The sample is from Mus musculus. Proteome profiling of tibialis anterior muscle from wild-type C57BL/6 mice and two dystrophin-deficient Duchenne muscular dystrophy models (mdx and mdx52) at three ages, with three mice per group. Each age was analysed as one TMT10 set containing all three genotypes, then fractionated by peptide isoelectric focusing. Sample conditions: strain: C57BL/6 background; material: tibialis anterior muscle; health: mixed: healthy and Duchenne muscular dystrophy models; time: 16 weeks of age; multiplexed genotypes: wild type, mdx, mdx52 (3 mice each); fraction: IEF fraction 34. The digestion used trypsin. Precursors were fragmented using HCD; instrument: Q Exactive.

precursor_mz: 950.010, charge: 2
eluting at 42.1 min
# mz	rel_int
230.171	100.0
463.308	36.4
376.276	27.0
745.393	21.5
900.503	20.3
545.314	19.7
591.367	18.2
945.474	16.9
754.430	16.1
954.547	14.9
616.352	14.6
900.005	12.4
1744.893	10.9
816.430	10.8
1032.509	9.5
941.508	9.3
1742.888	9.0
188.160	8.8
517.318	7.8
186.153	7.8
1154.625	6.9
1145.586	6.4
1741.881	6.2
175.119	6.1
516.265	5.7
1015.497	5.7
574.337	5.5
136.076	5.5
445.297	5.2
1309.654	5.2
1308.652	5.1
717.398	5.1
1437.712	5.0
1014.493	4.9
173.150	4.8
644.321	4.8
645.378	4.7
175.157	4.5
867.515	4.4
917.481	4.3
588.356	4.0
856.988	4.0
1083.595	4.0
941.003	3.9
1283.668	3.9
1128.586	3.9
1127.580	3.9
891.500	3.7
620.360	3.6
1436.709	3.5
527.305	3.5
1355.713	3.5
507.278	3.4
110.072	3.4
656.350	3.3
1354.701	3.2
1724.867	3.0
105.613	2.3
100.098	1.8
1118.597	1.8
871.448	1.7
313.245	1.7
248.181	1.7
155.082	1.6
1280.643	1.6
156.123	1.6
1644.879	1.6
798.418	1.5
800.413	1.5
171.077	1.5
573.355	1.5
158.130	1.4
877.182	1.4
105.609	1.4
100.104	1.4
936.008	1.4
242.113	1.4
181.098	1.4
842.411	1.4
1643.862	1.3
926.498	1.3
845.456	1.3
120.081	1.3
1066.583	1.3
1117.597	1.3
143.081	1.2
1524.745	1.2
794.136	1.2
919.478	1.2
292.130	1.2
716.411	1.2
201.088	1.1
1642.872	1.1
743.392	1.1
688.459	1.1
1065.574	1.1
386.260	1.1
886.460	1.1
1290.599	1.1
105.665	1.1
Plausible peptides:
1. [TMT6plex]-SK[Succinyl]AEAESLYQSK[TMT6plex] (good)
Modifications: a TMT 6/10/11-plex tag on the N-terminus, succinylation on K2 and a TMT 6/10/11-plex tag on K12 | Chemical formula: C77[13C]8H137N17[15N]2O29 | Theoretical neutral mass: 1898.0039 Da | Explained intensity: 69% | Backbone bonds with an ion: 10 of 11 | Protein: Keratin, type II cytoskeletal 1 (KRT1, P04264) | Position in protein: 365-376 | Taxon: Homo sapiens | Neutral mass: 1898.005 Da | Order not shown by the fragments: S1-K2
Marked peaks:
| m/z | ion |
|---|---|
| 136.076 | imm(Y) |
| 201.088 | int(AE) |
| 230.171 | cleaved tag |
| 292.130 | int(YQ) |
| 376.276 | y1 |
| 445.297 | y2-H2O |
| 463.308 | y2 |
| 517.318 | a2 |
| 527.305 | b2-H2O |
| 545.314 | b2 |
| 573.355 | y3-H2O |
| 574.337 | y3-NH3 |
| 588.356 | a3 |
| 591.367 | y3 |
| 616.352 | b3 |
| 717.398 | a4 |
| 745.393 | b4 |
| 754.430 | y4 |
| 798.418 | b5-H2O |
| 816.430 | b5 |
| 867.515 | y5 |
| 917.481 | a6 |
| 941.003 | prec-H2O++ |
| 945.474 | b6 |
| 954.547 | y6 |
| 1014.493 | b7-H2O |
| 1015.497 | b7-H2O iso1 |
| 1032.509 | b7 |
| 1065.574 | y7-H2O |
| 1066.583 | y7-H2O iso1 |
| 1083.595 | y7 |
| 1117.597 | a8 |
| 1127.580 | b8-H2O |
| 1128.586 | b8-H2O iso1 |
| 1145.586 | b8 |
| 1154.625 | y8 |
| 1283.668 | y9 |
| 1308.652 | b9 |
| 1309.654 | b9 iso1 |
| 1354.701 | y10 |
| 1355.713 | y10 iso1 |
| 1436.709 | b10 |
| 1437.712 | b10 iso1 |